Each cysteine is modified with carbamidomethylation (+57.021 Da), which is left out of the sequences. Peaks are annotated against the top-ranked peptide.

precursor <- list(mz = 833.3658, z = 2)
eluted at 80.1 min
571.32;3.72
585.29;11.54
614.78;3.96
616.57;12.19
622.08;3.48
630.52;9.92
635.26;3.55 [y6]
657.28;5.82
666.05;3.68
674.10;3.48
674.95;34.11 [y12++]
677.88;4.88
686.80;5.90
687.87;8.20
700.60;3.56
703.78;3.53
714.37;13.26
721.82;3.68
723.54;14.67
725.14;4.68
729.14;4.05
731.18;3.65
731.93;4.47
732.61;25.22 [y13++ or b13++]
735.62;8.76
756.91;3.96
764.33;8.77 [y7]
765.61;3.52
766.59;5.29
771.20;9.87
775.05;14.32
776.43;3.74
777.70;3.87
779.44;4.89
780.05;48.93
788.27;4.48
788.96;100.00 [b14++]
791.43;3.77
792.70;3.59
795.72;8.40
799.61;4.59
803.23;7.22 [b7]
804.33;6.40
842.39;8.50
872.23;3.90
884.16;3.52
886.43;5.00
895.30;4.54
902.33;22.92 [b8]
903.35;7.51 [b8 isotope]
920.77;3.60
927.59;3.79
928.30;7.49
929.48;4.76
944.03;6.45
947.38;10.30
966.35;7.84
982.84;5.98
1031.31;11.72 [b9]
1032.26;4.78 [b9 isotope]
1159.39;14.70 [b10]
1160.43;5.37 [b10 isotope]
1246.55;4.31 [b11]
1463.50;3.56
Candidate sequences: {"DSDPRTMVEQSCGIA": "firm, 99%"}
Formula: C65H108N20O27S2; Theoretical neutral mass: 1664.7134 Da; Error: +2.2 ppm; Intensity explained: 42%; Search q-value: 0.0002; Taxon: Schizosaccharomyces pombe; Observed mass: 1664.717 Da

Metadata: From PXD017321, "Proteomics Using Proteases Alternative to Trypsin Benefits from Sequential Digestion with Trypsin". Species of origin: Schizosaccharomyces pombe OY26. Conditions of this sample: strain: oy26; material: whole cell lysate; extract: in-gel digest with AspN. Enzyme used for proteolysis: Asp-N. Run on LTQ Orbitrap Elite, fragmented with CID. Fragments were measured at unit resolution, so match them within 0.5 m/z.